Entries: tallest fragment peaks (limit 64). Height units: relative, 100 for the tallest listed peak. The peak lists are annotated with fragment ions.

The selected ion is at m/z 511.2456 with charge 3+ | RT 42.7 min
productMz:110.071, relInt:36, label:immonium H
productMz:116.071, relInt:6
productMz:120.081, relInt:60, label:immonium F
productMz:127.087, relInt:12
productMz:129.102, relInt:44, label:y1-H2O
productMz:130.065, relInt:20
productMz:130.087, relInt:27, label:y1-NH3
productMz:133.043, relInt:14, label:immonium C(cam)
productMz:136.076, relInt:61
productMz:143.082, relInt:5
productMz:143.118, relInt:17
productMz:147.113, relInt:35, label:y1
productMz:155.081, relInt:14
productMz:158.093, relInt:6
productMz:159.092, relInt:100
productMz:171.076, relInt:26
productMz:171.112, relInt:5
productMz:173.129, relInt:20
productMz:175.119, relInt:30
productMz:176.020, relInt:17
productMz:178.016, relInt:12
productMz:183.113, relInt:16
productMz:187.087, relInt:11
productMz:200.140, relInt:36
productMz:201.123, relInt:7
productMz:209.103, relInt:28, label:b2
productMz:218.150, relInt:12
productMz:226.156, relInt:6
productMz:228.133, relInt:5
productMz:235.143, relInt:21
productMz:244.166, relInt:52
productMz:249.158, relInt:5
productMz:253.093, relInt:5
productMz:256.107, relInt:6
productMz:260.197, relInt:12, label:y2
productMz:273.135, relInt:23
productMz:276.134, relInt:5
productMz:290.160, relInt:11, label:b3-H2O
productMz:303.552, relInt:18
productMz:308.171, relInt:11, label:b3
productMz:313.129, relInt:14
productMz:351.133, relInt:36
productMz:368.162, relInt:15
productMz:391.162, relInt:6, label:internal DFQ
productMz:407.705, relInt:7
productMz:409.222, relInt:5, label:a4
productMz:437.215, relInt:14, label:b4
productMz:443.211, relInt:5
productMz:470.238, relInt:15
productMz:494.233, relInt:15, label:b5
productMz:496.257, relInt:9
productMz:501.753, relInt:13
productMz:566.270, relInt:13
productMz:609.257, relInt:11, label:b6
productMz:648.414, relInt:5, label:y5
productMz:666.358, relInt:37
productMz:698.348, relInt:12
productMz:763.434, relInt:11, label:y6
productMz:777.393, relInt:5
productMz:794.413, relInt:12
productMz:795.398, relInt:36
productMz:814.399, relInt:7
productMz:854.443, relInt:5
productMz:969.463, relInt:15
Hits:
1. HAVEGDC(+57.02)DFQLLK (confidence 99%)
Molecular formula: C66H102N18O22S | From protein: Alpha-2-HS-glycoprotein (AHSG, P02765) | Residues: 108-120 | Neutral mass: 1530.715 Da | Peptide ends: one end was not made by the enzyme | Stretches of unproven order: H1-A2, F9-L11

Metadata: Taxon: Homo sapiens. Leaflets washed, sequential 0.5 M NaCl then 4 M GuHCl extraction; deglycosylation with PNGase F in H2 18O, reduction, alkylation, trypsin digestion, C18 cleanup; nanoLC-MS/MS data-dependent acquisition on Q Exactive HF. Recorded for this sample: material: aortic valve leaflet; extract: 4 M guanidine hydrochloride extract (core matrisome), deglycosylated. The digest was prepared with trypsin. MS2 spectra: HCD, acquired on Q Exactive HF.